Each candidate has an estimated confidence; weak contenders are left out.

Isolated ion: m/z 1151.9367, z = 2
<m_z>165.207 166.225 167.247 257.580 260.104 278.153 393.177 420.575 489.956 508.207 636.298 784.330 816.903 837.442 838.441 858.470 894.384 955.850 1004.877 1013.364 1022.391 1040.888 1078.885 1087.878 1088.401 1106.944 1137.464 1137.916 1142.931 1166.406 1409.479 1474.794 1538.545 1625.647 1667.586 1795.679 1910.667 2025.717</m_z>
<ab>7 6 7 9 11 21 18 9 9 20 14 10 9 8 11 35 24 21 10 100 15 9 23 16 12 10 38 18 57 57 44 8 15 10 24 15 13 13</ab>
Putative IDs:
1. MQC[Carbamidomethyl]EEGRC[Carbamidomethyl]DGADEEKDDMK, probability 99%
PTMs: carbamidomethylation on C3 and carbamidomethylation on C8; Theoretical neutral mass: 2301.8606 Da; Precursor mass error: -0.8 ppm; Intensity explained: 73%; Source protein: Protein LLP homolog (Llph, Q9D945); Position in protein: 60-78; Order not fixed by the main ion series: M1-Q2, C3-E5, G6-D9, G10-D12
Ions assigned: 278.153 (y2), 393.177 (y3), 508.207 (y4), 636.298 (y5), 894.384 (y7), 1137.464 (y10), 1625.647 (y14), 1022.391 (y17(2+)), 260.104 (b2), 1166.406 (b9), 1409.479 (b12), 1538.545 (b13), 1667.586 (b14), 1795.679 (b15), 1910.667 (b16), 955.850 (b16(2+)), 2025.717 (b17), 1013.364 (b17(2+)), 1078.885 (b18(2+)), 1142.931 (precursor-18(2+))

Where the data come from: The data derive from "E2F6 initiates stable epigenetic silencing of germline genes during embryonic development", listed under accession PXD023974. The sample derives from Mus musculus. The sample: strain: E14TG2a embryonic stem cells; material: nuclear extract; genotype: control (no tagged E2F6); treatment: anti-HA immunoprecipitation. Tandem mass spectra were obtained on Q Exactive Plus.